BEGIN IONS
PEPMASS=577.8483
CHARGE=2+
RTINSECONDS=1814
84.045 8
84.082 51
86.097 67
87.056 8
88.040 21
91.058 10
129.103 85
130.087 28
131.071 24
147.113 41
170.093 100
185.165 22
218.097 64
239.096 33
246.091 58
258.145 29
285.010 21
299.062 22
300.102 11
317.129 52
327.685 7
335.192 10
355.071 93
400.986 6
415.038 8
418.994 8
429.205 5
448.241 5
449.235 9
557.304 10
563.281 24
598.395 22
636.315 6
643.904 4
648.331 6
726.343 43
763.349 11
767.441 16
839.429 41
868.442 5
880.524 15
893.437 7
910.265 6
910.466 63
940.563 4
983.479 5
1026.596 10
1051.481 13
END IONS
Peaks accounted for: y_1 +K 147.113, y_5 598.395, y_9 1026.596, b_5 557.304, b_6^2 +P 327.685, b_7 +L 767.441, b_8 +I 880.524, y_1-H2O 129.103, y_1-NH3 130.087, y_2-NH3 258.145, imm(Q-NH3) 84.045, imm(K-NH3) 84.082, imm(L/I) 86.097, imm(N) 87.056
Peptide matches:
1. KSNNLPLIQK [99%]
Share of listed intensity explained: 33%
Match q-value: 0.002
Protein match: Clathrin heavy chain (PF3D7_1219100, Q8I5L6)
Taxon: Plasmodium falciparum
Measured neutral mass: 1153.682 Da
Another precursor seems to contribute: NMALYNNSTK, 2+, precursor 578.28. Ions: b_2 246.091, b_3 317.129, y_3 335.192, y_4 449.235, y_5 563.281, y_6 726.343, y_7 839.429, y_8 910.466

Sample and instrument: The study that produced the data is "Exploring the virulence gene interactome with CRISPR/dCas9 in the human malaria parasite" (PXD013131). The sample is from Plasmodium falciparum 3D7. Sample conditions: strain: 3D7. Enzyme: trypsin. Fragmentation: HCD; instrument: Q Exactive HF-X.